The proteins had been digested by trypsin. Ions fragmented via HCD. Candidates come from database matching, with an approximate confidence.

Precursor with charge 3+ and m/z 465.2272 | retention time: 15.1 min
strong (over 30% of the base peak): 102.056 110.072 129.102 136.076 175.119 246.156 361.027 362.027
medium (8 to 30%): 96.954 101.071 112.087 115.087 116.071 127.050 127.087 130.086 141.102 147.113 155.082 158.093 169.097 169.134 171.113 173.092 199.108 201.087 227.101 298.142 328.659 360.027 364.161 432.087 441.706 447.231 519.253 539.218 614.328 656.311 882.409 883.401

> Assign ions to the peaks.
102.056  immonium E
110.072  immonium H
112.087  immonium R-NH3
158.093  y1-NH3
171.113  a2
175.119  y1
199.108  b2
246.156  y2
298.142  int. PAE
328.659  y6^2+
364.161  int. PEH
441.706  y8^2+
519.253  y5
656.311  y6
882.409  y8

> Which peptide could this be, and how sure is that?
#1 TPAELPEHGTDAR | firm

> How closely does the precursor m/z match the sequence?
The calculated m/z equals 465.2284; accordingly, the error equals -2.6 ppm.

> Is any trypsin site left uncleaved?
Zero.